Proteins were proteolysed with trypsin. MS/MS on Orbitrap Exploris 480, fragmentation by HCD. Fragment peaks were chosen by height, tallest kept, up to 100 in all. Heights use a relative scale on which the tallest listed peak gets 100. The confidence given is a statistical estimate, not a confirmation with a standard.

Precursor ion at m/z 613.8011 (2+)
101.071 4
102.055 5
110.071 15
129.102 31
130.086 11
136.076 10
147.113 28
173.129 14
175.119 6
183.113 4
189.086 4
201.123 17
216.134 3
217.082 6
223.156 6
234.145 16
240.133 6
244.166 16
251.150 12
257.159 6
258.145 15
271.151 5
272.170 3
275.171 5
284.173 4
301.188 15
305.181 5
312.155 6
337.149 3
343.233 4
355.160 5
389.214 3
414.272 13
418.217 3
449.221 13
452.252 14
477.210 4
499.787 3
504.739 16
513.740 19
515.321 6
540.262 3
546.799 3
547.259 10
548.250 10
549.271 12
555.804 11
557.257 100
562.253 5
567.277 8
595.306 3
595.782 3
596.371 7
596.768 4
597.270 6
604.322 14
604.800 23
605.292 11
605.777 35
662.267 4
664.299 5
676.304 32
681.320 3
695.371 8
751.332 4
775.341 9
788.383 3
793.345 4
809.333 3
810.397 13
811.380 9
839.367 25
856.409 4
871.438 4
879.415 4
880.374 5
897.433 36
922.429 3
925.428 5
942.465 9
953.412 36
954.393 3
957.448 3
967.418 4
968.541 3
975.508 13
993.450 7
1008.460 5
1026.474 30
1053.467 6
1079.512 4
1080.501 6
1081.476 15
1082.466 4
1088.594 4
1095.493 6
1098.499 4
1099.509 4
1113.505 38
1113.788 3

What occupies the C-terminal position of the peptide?
Lysine [K].

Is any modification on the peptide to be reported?
None to report.

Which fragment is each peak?
  147.11 y1 +K
  234.15 y2 +S
  305.18 y3 +A
  452.25 y4 +F
  567.28 y5 +D
  695.37 y6 +K
  810.40 y7 +D
  897.43 y8 +S
  449.22 y8++
  1026.47 y9 +E
  513.74 y9++
  1113.51 y10 +S
  557.26 y10++
  201.12 b2 +IS
  775.34 b7
  993.45 b9 +FA
  129.10 y1-H2O
  130.09 y1-NH3
  216.13 y2-H2O
  549.27 y5-H2O
  879.42 y8-H2O
  1008.46 y9-H2O
  504.74 y9-H2O++
  1095.49 y10-H2O
  548.25 y10-H2O++
  183.11 b2-H2O
  312.16 b3-H2O
  173.13 a2
  604.80 parent-H2O++
  605.29 parent-NH3++
  189.09 internal SE-CO
  217.08 internal SE
  102.06 Imm-E

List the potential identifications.
1. ISESDKDFASK (secure)
Apparently also in the isolation window: NRFEEYNQK (2+), giving b2 271.15, y2 275.17, y3 389.21, b3 418.22, b4 547.26, b5 676.30, y5 681.32, b6 839.37, b7 953.41, b8 1081.48